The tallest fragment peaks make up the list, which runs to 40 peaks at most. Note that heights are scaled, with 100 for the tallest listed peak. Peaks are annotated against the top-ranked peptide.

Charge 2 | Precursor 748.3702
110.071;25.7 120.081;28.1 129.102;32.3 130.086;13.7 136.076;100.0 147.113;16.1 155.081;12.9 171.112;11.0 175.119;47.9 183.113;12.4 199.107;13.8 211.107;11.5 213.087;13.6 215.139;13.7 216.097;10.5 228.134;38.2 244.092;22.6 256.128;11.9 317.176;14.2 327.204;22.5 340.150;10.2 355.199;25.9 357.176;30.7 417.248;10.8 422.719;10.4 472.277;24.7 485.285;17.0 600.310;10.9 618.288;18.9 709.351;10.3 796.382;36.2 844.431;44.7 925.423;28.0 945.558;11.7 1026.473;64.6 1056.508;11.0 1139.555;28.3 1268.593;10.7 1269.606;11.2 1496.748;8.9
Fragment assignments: 175.119 y1 +R, 417.248 y3 +LE, 709.351 y5 +YE, 796.382 y6 +S, 925.423 y7 +E, 1026.473 y8 +T, 1139.555 y9 +L, 1268.593 y10 +E, 228.134 b2 +IN, 357.176 b3 +E, 211.107 b2-17, 340.150 b3-17, 215.139 int LT, 216.097 int NE-28, 244.092 int NE, 136.076 imm. Y, 1269.606 y10 isotope
Peptide call: INELTESYELER (prob. 0.99)
Modified residues: none; Error: +3.8 ppm; Intensity explained: 54%; Backbone bonds with an ion: 8 of 11; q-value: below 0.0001; Source protein: Paramyosin (A0A3Q0KEE5); Protein positions: 316-327; Organism: Schistosoma mansoni; Precursor neutral mass: 1494.726 Da; Order not shown by the fragments: I1-N2, Y8-E9, L10-E11

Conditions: The sample is from Schistosoma mansoni. Recorded for this sample: material: male head; time: adult, 45 days after mouse infection; sex: male. Proteins were digested with trypsin.